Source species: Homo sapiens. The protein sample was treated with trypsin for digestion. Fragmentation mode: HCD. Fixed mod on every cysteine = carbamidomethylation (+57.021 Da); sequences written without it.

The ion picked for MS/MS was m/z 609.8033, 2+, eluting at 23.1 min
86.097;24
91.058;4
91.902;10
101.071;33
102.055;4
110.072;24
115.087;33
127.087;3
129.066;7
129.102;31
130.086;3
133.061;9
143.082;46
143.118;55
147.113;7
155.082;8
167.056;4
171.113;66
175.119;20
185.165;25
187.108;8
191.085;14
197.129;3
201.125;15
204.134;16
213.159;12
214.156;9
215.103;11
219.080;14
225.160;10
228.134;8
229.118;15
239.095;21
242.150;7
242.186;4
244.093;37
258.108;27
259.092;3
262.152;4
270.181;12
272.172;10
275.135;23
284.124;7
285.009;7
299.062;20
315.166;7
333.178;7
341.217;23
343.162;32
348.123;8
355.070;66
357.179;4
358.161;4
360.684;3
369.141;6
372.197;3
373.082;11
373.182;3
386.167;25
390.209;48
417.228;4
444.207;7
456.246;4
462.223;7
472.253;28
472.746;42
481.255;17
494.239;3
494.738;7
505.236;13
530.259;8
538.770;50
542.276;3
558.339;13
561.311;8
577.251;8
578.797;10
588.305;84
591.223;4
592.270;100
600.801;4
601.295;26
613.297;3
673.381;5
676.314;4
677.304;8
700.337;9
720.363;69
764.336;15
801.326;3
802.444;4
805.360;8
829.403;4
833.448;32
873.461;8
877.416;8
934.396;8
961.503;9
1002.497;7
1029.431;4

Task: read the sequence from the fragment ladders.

Precursor (2+) at m/z 609.8033: neutral mass 1217.592 Da.

From a start of water plus a proton (19.018), the y ions read from the C-terminal end:
y1 175.119: +156.101 = R
y2 262.152: +87.033 = S
y3 390.209: +128.057 = Q
y4 505.236: +115.027 = D
y5 592.270: +87.034 = S
y6 720.363: +128.093 = K
y7 833.448: +113.085 = L/I
y8 961.503: +128.055 = Q
Remaining mass between the last y ion and MH+: 257.10 = possibly C(+57.02) + P, or E + Q

b ladder (N-terminus first), start = proton (1.007):
b 143.082: +142.075 = tentatively A + A
b 258.108: +115.026 = D
b 386.167: +128.059 = Q
b 829.403: +443.236 = a gap, not read here
Delta (MH+ - H2O - last b): 371.19 = a gap, not read here

Sequence with mass gaps: {142.075}DQLKSDQSR. Any L could be I.

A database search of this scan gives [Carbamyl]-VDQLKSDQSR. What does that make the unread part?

142.075 Da is [Carbamyl]-V, whose residues add up to 142.074.
Peptide mass: 1217.600 Da (calculated).

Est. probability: 90%
Annotation:
  175.119 y1
  262.152 y2
  390.209 y3
  505.236 y4
  592.270 y5
  720.363 y6
  360.684 y6++
  833.448 y7
  417.228 y7++
  961.503 y8
  481.255 y8++
  538.770 y9++
  143.082 b1
  258.108 b2
  386.167 b3
  829.403 b7
  372.197 y3-H2O
  373.182 y3-NH3
  472.253 y8-H2O++
  472.746 y8-NH3++
  530.259 y9-NH3++
  369.141 b3-NH3
  115.087 a1
  600.801 parent-H2O++
  601.295 parent-NH3++
  357.179 internal-DQL
  86.097 immonium L/I
  101.071 immonium Q